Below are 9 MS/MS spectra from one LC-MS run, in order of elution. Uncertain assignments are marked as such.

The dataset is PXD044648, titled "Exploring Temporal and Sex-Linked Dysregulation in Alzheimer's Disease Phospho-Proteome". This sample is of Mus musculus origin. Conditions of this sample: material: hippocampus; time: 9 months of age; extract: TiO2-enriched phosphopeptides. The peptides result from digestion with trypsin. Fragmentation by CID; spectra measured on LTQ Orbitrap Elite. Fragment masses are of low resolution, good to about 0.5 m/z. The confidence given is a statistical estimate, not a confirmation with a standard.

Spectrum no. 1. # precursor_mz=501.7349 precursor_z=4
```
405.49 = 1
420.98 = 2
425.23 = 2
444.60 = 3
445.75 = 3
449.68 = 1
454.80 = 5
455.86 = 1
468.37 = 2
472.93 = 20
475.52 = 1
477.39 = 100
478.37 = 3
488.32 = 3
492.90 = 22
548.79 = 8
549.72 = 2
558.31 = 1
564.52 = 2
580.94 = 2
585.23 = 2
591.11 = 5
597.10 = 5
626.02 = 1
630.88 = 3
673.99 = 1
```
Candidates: {"SKEEQELHDIHSTRS(ph)K": "uncertain", "SKEEQELHDIHS(ph)TRSK": "outside chance", "SKEEQELHDIHST(ph)RSK": "outside chance", "S(ph)KEEQELHDIHSTRSK": "outside chance"}
Annotation, taking the likeliest candidate: 454.80 is y7^2, 580.94 is y9^2, 548.79 is b9^2, 477.39 is p-H3PO4^4

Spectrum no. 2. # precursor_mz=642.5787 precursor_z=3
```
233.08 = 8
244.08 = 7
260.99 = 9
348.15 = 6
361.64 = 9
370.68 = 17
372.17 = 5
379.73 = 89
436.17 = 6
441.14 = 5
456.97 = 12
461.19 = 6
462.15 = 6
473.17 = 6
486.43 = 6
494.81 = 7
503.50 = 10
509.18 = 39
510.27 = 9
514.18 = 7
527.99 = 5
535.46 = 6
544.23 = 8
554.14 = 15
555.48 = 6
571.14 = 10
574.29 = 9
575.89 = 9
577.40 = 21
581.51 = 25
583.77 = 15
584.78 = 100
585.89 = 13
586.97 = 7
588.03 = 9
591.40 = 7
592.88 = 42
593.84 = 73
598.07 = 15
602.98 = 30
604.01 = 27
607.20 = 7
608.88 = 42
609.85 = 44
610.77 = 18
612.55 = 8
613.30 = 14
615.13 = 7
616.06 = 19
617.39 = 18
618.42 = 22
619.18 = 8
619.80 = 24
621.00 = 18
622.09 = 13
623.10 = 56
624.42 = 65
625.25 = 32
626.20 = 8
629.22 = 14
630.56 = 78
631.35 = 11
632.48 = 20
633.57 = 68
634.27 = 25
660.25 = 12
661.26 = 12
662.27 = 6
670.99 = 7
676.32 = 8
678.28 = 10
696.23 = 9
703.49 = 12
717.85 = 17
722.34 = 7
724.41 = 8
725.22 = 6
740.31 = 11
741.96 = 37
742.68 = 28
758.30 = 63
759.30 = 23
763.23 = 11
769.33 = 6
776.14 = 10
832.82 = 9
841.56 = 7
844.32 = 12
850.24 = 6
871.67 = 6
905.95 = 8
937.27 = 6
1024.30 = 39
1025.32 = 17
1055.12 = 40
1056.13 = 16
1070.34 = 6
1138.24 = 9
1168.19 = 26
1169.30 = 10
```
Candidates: {"T(ph)QSSS(ph)C(cam)EDLPSTTQPK": "outside chance", "T(ph)QS(ph)SSC(cam)EDLPSTTQPK": "outside chance", "T(ph)QSS(ph)SC(cam)EDLPSTTQPK": "outside chance", "TQS(ph)S(ph)SC(cam)EDLPSTTQPK": "outside chance"}
Annotation, taking the likeliest candidate: 244.08 is y2, 372.17 is y3, 473.17 is y4, 574.29 is y5, 758.30 is y7, 379.73 is y7^2, 436.17 is y8^2, 1055.12 is b8, 527.99 is b8^2, 1168.19 is b9, 584.78 is b9^2, 633.57 is b10^2, 740.31 is y7-H2O, 1070.34 is b9-H3PO4, 624.42 is b10-H2O^2, 678.28 is b12-H3PO4^2, 832.82 is b14-H2O^2, 609.85 is p-H3PO4^3, 759.30 is y7 isotope, 1056.13 is b8 isotope, 1169.30 is b9 isotope

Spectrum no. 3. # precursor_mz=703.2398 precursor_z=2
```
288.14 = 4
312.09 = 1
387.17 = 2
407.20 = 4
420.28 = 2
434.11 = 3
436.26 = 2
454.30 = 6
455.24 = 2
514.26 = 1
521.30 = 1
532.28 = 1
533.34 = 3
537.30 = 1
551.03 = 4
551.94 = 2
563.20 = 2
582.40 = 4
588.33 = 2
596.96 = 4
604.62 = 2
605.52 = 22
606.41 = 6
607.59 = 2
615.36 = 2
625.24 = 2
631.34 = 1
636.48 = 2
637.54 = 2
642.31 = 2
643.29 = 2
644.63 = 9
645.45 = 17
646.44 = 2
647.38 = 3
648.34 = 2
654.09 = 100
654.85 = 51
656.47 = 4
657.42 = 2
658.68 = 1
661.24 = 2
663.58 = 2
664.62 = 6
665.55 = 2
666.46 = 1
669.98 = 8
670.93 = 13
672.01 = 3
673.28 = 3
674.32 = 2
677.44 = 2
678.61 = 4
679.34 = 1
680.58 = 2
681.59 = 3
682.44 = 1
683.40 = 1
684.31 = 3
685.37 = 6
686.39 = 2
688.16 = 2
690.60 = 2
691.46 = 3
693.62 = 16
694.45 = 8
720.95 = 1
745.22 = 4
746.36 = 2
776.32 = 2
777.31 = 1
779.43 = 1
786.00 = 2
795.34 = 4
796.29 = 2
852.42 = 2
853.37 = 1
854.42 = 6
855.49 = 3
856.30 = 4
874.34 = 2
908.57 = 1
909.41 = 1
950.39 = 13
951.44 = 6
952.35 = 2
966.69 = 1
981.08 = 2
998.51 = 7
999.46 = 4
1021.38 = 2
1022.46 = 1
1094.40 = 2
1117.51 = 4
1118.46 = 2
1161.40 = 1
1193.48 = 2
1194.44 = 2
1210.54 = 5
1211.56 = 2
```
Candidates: {"SGS(ph)GYEGS(ph)TSWK": "uncertain", "S(ph)GSGYEGS(ph)TSWK": "outside chance", "SGS(ph)GYEGST(ph)SWK": "outside chance", "SGS(ph)GYEGSTS(ph)WK": "outside chance"}
Annotation, taking the likeliest candidate: 688.16 is y5, 745.22 is y6, 647.38 is y6-H3PO4, 856.30 is y7-H2O, 434.11 is b5-H3PO4, 563.20 is b6-H3PO4, 643.29 is b6-H2O, 1161.40 is b11-H3PO4, 654.09 is p-H3PO4^2, 746.36 is y6 isotope

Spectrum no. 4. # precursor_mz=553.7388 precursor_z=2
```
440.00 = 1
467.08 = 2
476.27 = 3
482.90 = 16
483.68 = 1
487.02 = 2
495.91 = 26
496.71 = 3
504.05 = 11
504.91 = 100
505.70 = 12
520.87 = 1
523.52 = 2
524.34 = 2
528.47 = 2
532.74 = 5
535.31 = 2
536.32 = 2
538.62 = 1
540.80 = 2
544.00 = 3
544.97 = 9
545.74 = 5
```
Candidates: {"(ac)-MNTSFT(ph)RK": "uncertain", "(ac)-MNTS(ph)FTRK": "outside chance", "(ac)-MNT(ph)SFTRK": "outside chance"}
Annotation, taking the likeliest candidate: 476.27 is b4, 504.91 is p-H3PO4^2, 544.97 is p-H2O^2

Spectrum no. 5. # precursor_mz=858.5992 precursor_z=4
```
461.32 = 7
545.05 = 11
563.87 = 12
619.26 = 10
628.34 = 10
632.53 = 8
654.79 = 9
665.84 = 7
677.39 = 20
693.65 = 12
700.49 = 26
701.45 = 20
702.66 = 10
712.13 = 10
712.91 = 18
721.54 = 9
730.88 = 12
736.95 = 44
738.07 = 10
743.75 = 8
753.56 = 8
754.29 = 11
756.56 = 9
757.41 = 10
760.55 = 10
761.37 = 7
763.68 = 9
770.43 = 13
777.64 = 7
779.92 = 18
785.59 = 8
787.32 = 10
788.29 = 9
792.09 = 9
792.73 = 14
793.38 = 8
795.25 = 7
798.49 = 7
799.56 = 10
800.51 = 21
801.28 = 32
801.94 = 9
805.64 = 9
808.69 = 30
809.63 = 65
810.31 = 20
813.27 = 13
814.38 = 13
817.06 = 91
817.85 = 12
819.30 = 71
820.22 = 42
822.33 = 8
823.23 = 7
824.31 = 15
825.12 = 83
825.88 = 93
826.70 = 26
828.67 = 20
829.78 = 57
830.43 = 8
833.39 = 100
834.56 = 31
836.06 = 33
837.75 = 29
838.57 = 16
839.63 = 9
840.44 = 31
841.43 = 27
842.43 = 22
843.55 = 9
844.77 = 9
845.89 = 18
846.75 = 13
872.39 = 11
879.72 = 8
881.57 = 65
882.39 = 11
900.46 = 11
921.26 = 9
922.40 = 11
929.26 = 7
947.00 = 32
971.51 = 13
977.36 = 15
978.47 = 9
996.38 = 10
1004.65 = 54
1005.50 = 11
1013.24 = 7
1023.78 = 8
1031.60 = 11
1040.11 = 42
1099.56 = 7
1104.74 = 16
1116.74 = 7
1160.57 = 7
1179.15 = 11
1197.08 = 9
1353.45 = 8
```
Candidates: {"VPTEEEDGS(ph)SLEADMEC(cam)PNQRPTESSDVDK": "uncertain", "VPTEEEDGSS(ph)LEADMEC(cam)PNQRPTESSDVDK": "outside chance", "VPT(ph)EEEDGSSLEADMEC(cam)PNQRPTESSDVDK": "outside chance"}
Annotation, taking the likeliest candidate: 977.36 is y9, 817.06 is y14^2, 881.57 is y15^2, 947.00 is y16^2, 1004.65 is y17^2, 1040.11 is y18^2, 1104.74 is y19^2, 800.51 is b7, 1353.45 is b12, 836.06 is b15^2, 900.46 is b16^2, 1179.15 is b21-H3PO4^2, 736.95 is y19^3 or y13^2, 978.47 is y9 isotope

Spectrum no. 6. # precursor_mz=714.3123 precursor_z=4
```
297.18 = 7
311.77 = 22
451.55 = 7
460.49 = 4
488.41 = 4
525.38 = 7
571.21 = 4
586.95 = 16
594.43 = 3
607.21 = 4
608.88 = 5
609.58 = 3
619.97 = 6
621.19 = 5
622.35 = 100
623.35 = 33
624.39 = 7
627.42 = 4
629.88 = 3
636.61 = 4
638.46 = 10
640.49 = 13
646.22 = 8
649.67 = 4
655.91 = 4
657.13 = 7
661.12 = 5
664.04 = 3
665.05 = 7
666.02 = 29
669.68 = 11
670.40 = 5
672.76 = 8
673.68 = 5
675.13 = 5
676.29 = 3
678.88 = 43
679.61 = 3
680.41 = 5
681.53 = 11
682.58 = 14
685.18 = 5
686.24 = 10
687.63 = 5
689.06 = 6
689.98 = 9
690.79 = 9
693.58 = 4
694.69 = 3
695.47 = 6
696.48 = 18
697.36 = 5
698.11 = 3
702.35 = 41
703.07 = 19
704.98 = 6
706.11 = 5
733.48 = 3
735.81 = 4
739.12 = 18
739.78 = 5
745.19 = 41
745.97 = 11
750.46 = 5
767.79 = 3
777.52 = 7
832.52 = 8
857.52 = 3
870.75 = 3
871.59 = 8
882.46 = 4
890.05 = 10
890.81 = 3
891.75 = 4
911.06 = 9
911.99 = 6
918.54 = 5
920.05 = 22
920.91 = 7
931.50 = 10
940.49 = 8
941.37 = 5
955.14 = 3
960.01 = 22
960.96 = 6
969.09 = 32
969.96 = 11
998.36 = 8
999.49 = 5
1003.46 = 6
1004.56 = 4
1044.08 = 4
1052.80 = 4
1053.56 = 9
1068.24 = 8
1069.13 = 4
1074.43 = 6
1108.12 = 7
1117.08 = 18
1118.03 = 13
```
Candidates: {"FPVREDLS(ph)DVTDEDT(ph)GPAQPPPPSK": "uncertain", "FPVREDLS(ph)DVT(ph)DEDTGPAQPPPPSK": "outside chance", "FPVREDLSDVT(ph)DEDT(ph)GPAQPPPPSK": "outside chance"}
Annotation, taking the likeliest candidate: 525.38 is y5, 622.35 is y6, 311.77 is y6^2, 750.46 is y7, 918.54 is y9, 857.52 is b7, 940.49 is b15^2, 969.09 is b16^2, 1117.08 is b19^2, 678.88 is b12-H3PO4^2, 931.50 is b15-H2O^2, 920.05 is b16-H3PO4^2, 960.01 is b16-H2O^2, 689.98 is p-H3PO4^4, 623.35 is y6 isotope

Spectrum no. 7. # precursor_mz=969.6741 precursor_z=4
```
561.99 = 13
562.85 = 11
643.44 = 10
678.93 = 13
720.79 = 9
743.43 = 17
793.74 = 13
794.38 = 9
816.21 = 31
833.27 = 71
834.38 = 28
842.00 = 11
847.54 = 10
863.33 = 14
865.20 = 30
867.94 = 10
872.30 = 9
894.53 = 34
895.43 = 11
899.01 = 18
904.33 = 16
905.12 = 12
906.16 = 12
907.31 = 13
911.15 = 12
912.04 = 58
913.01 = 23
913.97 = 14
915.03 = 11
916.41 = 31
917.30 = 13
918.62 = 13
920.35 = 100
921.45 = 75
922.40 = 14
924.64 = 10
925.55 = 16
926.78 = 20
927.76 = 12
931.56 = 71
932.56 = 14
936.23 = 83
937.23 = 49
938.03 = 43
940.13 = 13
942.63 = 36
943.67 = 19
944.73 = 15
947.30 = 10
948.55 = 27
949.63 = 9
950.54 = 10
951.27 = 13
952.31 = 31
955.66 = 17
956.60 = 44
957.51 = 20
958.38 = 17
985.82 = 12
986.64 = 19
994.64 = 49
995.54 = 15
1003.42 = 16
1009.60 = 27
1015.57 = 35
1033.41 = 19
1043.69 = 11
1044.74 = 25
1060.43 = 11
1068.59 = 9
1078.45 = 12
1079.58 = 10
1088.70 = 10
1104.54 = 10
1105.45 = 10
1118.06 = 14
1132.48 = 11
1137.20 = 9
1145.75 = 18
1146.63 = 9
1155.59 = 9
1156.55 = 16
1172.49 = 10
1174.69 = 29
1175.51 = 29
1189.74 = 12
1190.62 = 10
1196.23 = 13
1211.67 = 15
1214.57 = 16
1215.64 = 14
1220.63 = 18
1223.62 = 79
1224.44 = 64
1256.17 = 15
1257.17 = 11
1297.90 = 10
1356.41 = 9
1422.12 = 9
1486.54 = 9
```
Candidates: {"APS(ph)PEPPTEEVAAETNSTPDDLEAQDALSPETTEEK": "probable", "APSPEPPT(ph)EEVAAETNSTPDDLEAQDALSPETTEEK": "outside chance"}
Order taken from the database: A1-V11, A12-E14, S17-T18, P19-D26, P30-K36
Annotation, taking the likeliest candidate: 833.27 is y7, 920.35 is y8, 1033.41 is y9, 1104.54 is y10, 994.64 is y18^2, 1088.70 is y20^2, 1145.75 is y21^2, 1196.23 is y22^2, 1214.57 is b11, 1422.12 is b27^2, 936.23 is b18-H2O^2, 834.38 is y7 isotope, 921.45 is y8 isotope, 1215.64 is b11 isotope

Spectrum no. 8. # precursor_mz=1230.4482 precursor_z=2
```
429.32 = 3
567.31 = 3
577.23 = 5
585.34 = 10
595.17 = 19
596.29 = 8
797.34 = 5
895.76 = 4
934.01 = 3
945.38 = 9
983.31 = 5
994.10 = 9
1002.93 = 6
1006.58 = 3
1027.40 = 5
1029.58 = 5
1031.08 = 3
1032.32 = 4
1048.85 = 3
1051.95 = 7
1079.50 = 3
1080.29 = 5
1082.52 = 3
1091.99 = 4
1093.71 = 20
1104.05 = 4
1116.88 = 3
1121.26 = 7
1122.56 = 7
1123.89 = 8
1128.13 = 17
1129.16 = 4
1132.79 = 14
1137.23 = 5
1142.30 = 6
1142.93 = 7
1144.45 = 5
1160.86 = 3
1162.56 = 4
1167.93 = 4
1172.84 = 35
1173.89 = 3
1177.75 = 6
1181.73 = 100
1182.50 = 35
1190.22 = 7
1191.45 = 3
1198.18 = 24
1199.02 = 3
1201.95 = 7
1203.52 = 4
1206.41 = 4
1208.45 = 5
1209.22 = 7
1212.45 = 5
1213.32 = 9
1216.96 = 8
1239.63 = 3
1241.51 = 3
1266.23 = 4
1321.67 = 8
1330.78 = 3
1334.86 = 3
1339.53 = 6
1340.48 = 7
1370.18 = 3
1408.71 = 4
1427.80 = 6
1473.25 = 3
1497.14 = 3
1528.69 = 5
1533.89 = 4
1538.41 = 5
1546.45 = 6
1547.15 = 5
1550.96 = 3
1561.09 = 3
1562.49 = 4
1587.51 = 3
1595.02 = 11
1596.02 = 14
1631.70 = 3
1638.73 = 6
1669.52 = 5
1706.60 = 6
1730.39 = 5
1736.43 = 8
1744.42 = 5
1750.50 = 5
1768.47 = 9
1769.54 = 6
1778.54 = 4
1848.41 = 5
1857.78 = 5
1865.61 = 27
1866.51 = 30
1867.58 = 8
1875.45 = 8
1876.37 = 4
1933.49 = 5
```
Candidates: {"SVIEGVDEDS(ph)DLS(ph)DDEPSAYSA": "favoured", "S(ph)VIEGVDEDSDLS(ph)DDEPSAYSA": "outside chance"}
Annotation, taking the likeliest candidate: 595.17 is y6, 1121.26 is y10, 1875.45 is y16, 585.34 is b6, 1339.53 is b12, 1736.43 is b15, 1865.61 is b16, 577.23 is y6-H2O, 567.31 is b6-H2O, 1241.51 is b12-H3PO4, 1181.73 is p-H3PO4^2, 596.29 is y6 isotope, 1340.48 is b12 isotope, 1866.51 is b16 isotope, 1876.37 is y16 isotope

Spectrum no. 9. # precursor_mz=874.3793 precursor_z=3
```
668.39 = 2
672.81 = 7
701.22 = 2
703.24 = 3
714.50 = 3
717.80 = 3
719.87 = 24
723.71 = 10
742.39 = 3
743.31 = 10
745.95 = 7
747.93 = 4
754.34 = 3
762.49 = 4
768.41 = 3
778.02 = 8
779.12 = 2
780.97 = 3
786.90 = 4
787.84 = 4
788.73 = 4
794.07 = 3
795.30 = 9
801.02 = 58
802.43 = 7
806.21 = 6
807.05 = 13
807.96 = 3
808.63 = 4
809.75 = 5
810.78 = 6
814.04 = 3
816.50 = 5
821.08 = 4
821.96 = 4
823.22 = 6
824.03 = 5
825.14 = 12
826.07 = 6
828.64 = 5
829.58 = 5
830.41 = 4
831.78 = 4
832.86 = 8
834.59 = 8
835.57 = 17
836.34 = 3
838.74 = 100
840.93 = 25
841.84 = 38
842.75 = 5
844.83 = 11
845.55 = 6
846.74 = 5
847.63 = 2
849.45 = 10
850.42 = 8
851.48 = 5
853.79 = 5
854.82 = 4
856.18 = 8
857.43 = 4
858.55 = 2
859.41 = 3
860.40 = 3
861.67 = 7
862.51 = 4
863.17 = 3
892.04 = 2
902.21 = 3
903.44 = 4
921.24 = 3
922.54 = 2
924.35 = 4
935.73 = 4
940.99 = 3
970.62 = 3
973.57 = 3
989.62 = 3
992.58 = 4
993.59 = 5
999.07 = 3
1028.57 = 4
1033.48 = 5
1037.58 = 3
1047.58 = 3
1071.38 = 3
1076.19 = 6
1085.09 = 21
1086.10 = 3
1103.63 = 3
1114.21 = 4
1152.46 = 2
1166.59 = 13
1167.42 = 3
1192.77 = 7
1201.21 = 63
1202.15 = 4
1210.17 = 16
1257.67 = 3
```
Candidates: {"DKEETEGNESSEATS(ph)PVNAIYSLA": "favoured", "DKEETEGNESSEAT(ph)SPVNAIYSLA": "outside chance"}
Annotation, taking the likeliest candidate: 903.44 is b8, 1085.09 is b20^2, 1166.59 is b21^2, 1210.17 is b22^2, 1201.21 is b22-H2O^2, 841.84 is p-H3PO4^3